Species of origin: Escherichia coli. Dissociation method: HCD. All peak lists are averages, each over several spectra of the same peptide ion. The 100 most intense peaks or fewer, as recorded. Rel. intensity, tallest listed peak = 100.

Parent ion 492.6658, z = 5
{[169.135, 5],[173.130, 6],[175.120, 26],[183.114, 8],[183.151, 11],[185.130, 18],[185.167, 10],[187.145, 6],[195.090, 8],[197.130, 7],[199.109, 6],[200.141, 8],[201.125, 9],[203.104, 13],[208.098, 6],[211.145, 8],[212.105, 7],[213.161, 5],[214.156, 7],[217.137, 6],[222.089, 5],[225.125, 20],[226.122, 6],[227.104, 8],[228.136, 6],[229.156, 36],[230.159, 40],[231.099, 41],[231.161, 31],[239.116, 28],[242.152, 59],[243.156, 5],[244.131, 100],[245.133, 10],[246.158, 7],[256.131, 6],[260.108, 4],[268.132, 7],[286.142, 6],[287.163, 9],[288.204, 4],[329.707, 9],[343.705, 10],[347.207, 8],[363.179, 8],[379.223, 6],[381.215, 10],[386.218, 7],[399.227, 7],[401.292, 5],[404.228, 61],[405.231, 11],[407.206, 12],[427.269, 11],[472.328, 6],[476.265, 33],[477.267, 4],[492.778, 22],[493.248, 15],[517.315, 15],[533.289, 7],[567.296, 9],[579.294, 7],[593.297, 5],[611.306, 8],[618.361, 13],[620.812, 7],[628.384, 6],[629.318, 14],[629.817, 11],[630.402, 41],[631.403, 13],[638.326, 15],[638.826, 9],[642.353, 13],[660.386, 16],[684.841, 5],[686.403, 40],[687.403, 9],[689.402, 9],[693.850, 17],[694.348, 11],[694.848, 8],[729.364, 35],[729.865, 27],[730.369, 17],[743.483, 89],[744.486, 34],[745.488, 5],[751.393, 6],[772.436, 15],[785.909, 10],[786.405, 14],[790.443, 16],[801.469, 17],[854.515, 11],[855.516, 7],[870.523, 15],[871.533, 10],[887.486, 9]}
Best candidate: THGSALFTRGETQALVTATLGTAR 0.99
Theoretical neutral mass: 2458.2928 Da
Intensity explained: 25%
Organism: Escherichia coli
Fragment matches: 175.120: y1 +R, 246.158: y2 +A, 347.207: y3 +T, 404.228: y4 +G, 517.315: y5 +L, 618.361: y6 +T, 689.402: y7 +A, 790.443: y8 +T, 239.116: b2 +TH, 567.296: b6, 579.294: b11^2, 693.850: b13^2 +TQ, 729.364: b14^2 +A, 785.909: b15^2 +L, 386.218: y4-H2O, 772.436: y8-H2O, 620.812: b12-H2O^2, 684.841: b13-H2O^2, 405.231: int(FTR), 694.348: b13^2+i, 694.848: b13^2+2i, 729.865: b14^2+i, 730.369: b14^2+2i, 786.405: b15^2+i